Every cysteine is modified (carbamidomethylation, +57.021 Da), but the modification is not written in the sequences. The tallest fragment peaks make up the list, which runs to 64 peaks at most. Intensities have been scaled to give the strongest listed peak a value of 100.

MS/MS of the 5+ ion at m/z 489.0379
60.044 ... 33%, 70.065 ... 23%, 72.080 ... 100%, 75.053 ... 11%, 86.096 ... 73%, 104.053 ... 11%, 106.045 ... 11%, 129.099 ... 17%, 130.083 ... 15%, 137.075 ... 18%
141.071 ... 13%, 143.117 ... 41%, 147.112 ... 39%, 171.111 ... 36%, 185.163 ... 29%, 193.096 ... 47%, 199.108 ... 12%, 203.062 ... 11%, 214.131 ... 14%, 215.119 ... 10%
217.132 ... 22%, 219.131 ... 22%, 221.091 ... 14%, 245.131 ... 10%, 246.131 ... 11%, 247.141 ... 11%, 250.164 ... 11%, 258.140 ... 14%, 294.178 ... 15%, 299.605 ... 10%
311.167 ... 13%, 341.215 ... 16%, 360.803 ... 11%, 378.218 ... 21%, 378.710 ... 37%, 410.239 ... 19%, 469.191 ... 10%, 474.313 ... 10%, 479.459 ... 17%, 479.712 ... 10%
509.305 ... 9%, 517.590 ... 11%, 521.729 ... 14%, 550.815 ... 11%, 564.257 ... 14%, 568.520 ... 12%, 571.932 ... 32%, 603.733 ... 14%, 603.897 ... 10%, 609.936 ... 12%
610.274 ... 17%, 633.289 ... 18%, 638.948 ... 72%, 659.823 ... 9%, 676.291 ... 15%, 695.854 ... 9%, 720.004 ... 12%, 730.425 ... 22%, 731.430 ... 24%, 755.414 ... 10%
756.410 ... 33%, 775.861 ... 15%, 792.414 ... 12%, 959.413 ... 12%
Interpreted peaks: 147.112 [y1 +K], 659.823 [y11++], 609.936 [y15+++], 638.948 [y16+++ +S], 171.111 [b2 +AV], 341.215 [b4 +LG], 130.083 [y1-NH3], 410.239 [b5-H2O], 509.305 [b6-H2O], 143.117 [a2], 258.140 [int LGS], 60.044 [imm(S)], 72.080 [imm(V)], 86.096 [imm(L/I)], 104.053 [imm(M)], 610.274 [y15+++ 13C]
Putative peptide: AVLGSVSDYCAHHAHCSVMIVK
Confidence: highly likely, 90%
Modifications: only the fixed ones; Theoretical neutral mass: 2440.1450 Da; Mass error: +3.3 ppm; Intensity explained: 40%; Precursor neutral mass: 2440.153 Da; Order not fixed by the main ion series: A1-V2, L3-G4, S5-V6, D8-A11, H12-V21

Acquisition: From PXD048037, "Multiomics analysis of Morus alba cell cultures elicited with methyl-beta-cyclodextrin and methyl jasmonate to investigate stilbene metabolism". The sample was sourced from Morus alba. Experimental condition: material: suspension culture cells; extract: total protein, phenol extraction, tryptic digest. The proteins were cleaved with trypsin. These are CID spectra acquired on 6550 iFunnel Q-TOF LC/MS.